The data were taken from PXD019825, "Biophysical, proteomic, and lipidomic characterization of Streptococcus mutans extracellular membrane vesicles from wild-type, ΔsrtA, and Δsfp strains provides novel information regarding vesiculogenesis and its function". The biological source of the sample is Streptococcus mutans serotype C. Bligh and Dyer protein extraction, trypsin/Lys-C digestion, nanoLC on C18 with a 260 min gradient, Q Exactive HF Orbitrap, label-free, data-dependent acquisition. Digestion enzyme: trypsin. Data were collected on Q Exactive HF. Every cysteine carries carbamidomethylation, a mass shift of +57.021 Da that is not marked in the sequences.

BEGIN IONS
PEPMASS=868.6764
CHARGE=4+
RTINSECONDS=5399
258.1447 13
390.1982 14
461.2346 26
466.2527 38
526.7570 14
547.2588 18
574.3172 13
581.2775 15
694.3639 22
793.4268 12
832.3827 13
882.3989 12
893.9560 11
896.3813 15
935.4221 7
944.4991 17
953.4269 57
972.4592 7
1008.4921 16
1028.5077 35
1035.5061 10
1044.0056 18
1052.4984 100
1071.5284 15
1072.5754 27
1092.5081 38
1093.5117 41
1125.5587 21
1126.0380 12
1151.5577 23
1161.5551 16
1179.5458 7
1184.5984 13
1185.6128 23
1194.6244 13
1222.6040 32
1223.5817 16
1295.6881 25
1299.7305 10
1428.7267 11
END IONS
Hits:
  ATADVAHDTAVVAYANDSEAAENLKEQLLANEK, 0.90
PTMs: none
Formula: C147H235N41O56
Share of listed intensity explained: 49%
Bonds covered: 13 of 32
Protein: DegV family protein (IGS65_008460, A0AAX1K1S5)
Position in protein: 222-254
Stretches of unproven order: A1-T9, N16-D17, S18-E22, N23-K25, E26-L28, N31-K33
Matched peaks: 1052.50 = b11 | 953.43 = b10 | 1222.60 = b13 | 461.23 = y4 | 1151.56 = b12 | 1125.56 = y20++ | 1044.01 = y19++ | 944.50 = y8 | 1008.49 = y18++ | 390.20 = y3 | 526.76 = b11++ | 574.32 = y5 | 258.14 = y2-H2O | 882.40 = b9 | 893.96 = y16++ | 1035.51 = y19-NH3++ | 1299.73 = y11 | 935.42 = b10-H2O